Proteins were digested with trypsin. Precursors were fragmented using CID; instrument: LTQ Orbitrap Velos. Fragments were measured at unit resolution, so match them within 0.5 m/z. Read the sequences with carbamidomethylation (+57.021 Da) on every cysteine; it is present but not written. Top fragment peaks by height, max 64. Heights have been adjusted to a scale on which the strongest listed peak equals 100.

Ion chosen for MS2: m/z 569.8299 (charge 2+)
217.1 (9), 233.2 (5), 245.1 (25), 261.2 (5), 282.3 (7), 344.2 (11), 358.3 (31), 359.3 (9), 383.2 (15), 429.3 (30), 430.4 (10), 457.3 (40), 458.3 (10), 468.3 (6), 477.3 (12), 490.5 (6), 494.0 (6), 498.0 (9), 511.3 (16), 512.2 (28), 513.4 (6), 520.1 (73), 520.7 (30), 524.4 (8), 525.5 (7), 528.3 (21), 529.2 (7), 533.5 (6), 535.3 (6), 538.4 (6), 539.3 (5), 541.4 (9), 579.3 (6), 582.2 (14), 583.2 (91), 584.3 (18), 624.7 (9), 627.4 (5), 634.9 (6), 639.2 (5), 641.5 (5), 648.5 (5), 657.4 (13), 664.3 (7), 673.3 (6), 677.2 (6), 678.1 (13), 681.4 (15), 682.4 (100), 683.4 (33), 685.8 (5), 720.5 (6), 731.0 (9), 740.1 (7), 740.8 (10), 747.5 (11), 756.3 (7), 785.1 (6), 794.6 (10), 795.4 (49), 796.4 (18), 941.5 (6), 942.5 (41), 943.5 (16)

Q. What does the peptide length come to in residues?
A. It contains 10 residues.

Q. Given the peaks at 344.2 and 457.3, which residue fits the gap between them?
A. The gap comes to 113.1. The residue that fits is leucine or isoleucine (L/I), residue mass 113.1.

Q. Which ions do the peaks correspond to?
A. 282.3 [y2] | 383.2 [y3] | 512.2 [y4] | 583.2 [y5] | 682.4 [y6] | 795.4 [y7] | 942.5 [y8] | 520.1 [y9^2] | 344.2 [b3] | 457.3 [b4] | 627.4 [b6] | 756.3 [b7] | 664.3 [y6-H2O] | 538.4 [b5-H2O] | 429.3 [a4] | 528.3 [a5] | 458.3 [b4 M+1] | 513.4 [y4 M+1] | 584.3 [y5 M+1] | 683.4 [y6 M+1] | 796.4 [y7 M+1] | 943.5 [y8 M+1]

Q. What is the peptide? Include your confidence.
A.
1) VPFLVAETPR[Label:13C(6)15N(4)] (confident)

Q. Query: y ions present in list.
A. y2, y3, y4, y5, y6, y7, y8 and y9.